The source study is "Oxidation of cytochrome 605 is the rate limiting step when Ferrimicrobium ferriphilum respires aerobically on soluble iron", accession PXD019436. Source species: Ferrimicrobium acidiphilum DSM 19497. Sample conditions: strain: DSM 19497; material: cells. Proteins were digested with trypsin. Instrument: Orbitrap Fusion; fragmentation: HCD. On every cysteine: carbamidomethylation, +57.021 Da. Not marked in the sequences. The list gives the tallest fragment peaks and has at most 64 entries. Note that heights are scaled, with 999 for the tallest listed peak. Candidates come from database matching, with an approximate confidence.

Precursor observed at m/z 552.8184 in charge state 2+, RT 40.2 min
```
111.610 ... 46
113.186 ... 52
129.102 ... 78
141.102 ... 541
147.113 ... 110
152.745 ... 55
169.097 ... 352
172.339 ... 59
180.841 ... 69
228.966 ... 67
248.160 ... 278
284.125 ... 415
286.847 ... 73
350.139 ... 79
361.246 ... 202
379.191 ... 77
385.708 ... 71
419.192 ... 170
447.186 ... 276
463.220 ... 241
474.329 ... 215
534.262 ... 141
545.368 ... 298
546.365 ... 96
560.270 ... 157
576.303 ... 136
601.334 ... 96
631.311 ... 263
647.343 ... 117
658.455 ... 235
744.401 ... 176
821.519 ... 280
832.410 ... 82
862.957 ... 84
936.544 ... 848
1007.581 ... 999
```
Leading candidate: PADYIALLTK, probability 0.99
Chemical formula: C52H85N11O15
Calculated mass: 1103.6227 Da
Intensity explained: 81%
Bonds covered: 9 of 9
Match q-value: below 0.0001
Source protein: Imidazolonepropionase (hutI, A0A0D8FUI9)
Species: Ferrimicrobium acidiphilum
Order taken from the database: none
Matched peaks: 1007.581 -> y9 | 936.544 -> y8 | 141.102 -> a2 | 284.125 -> b3 | 169.097 -> b2 | 545.368 -> y5 | 821.519 -> y7 | 248.160 -> y2 | 447.186 -> b4 | 631.311 -> b6 | 463.220 -> ADYI internal | 658.455 -> y6 | 474.329 -> y4 | 361.246 -> y3 | 744.401 -> b7 | 419.192 -> a4 | 560.270 -> b5 | 147.113 -> y1 | 129.102 -> y1-H2O